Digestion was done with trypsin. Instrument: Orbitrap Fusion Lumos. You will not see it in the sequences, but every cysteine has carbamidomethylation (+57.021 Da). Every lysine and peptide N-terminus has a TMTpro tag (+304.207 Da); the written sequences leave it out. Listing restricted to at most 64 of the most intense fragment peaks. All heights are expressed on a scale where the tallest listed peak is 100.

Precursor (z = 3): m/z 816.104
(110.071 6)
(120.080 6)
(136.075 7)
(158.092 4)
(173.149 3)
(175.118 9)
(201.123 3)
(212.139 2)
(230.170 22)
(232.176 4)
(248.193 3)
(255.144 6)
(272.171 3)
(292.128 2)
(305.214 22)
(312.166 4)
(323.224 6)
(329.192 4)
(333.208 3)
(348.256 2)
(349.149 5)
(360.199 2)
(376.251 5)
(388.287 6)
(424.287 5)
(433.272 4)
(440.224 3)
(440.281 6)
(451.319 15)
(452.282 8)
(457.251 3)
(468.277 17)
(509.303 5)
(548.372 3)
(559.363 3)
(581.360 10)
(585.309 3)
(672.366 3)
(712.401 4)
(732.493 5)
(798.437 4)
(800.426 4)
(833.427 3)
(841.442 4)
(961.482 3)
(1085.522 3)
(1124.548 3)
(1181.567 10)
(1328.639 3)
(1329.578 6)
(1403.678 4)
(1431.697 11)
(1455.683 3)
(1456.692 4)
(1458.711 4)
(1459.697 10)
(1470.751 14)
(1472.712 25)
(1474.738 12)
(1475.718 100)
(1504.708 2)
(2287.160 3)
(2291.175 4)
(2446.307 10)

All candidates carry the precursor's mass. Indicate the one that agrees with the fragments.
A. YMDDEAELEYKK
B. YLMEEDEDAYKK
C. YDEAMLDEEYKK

YLMEEDEDAYKK, labeled B. Counting the matched b and y ions gives 2 for A, 8 for B and 2 for C.

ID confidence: 0.99
Matched peaks: Imm-Y at 136.075; whole tag at 305.214; a1 at 440.281; y1 at 451.319; b1 at 468.277; y4^2+ at 559.363; b2 at 581.360; b3 at 712.401; b4 at 841.442; b6 at 1085.522; b8 at 1329.578; p at 2446.307
Likely co-fragmented peptide: FGYQFTQQGPR [z=2] - y1 at 175.118; y2 at 272.171; y3 at 329.192; y4 at 457.251; b2 at 509.303; y5 at 585.309; b3 at 672.366; b4 at 800.426; y7 at 833.427; y8 at 961.482; y9 at 1124.548; y10 at 1181.567